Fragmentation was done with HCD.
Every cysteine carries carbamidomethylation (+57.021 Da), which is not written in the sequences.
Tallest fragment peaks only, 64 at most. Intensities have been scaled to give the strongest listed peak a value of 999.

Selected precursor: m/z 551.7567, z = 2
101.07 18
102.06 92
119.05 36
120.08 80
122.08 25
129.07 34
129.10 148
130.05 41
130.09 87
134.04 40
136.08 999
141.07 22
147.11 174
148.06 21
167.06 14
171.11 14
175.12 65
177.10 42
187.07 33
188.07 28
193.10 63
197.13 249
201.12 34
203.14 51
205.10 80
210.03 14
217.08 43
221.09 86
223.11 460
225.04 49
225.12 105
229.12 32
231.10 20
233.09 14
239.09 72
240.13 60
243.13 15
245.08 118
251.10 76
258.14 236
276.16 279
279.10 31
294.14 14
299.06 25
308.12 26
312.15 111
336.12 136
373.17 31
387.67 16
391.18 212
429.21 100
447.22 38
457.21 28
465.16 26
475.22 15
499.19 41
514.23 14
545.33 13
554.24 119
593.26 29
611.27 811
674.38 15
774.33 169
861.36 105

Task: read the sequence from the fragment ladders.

With a charge of 2+, the precursor at m/z 551.7567 amounts to 1101.499 Da as a neutral molecule.

y series, reading in from the C-terminus, initial value water plus a proton (19.018):
y1 147.11: +128.09 = K
y2 276.16: +129.05 = E
y3 391.18: +115.02 = D
y4 554.24: +163.06 = Y
y5 611.27: +57.03 = G
y6 774.33: +163.06 = Y
y7 861.36: +87.03 = S
Difference between MH+ and the last y ion: 241.15 = a gap consistent with L/I + Q

That gives {241.15}SYGYDEK; these steps do not settle the rest.

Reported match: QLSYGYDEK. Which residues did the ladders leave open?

Gap 241.15 -> QL (241.143)
The peptide's calculated mass is 1101.498 Da.

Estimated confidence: near certain
Fragment matches:
  101.07 a1
  102.06 immonium E
  129.10 y1-H2O
  130.09 y1-NH3
  136.08 immonium Y
  147.11 y1
  193.10 int YG-CO
  201.12 int LS
  217.08 int DE-CO
  221.09 int YG
  223.11 int SY-CO
  225.12 b2-NH3
  233.09 int SY-H2O
  245.08 int DE
  251.10 int SY
  258.14 y2-H2O
  276.16 y2
  279.10 int YD
  308.12 int SYG
  312.15 b3-NH3
  336.12 int GYD
  373.17 y3-H2O
  387.67 y6 2+
  391.18 y3
  465.16 int GYDE
  475.22 b4-NH3
  499.19 int YGYD
  554.24 y4
  593.26 y5-H2O
  611.27 y5
  774.33 y6
  861.36 y7